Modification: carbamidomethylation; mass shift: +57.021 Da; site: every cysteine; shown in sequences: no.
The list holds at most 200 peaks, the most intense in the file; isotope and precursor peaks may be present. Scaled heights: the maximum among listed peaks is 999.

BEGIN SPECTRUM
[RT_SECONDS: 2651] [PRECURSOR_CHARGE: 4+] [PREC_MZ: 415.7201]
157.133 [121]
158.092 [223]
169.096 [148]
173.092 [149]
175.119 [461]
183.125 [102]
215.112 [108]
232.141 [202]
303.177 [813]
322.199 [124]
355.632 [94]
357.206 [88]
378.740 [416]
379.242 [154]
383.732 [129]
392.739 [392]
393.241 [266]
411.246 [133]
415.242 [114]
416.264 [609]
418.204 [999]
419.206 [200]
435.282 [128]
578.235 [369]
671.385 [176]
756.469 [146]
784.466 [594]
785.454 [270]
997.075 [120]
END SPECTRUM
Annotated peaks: 158.092 y1-NH3, 173.092 internal TA, 175.119 y1, 215.112 y2-NH3, 232.141 y2, 303.177 y3, 383.732 b7-H2O²⁺, 392.739 b7²⁺, 393.241 b7²⁺ 13C, 418.204 y4, 419.206 y4 13C, 578.235 y5, 671.385 b6, 756.469 a7, 784.466 b7
Possible peptides:
- RKDVTALINACDAGR, probability 99%
Molecular formula: C67H118N24O23S
Precursor error: -0.6 ppm
Matched intensity: 67%
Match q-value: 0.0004
From protein: DNA topoisomerase (topB, Q1LHD5)
Species: Cupriavidus metallidurans

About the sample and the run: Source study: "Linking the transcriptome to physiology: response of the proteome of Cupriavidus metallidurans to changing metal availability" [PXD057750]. Sample from Cupriavidus metallidurans CH34. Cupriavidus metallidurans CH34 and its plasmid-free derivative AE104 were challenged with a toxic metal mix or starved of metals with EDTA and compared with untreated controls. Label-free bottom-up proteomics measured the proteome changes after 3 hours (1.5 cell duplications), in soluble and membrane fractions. Conditions of this sample: medium: Tris-buffered mineral salt medium with sodium gluconate. Proteolysis: trypsin. Spectra from Orbitrap Exploris 480, fragmentation method HCD.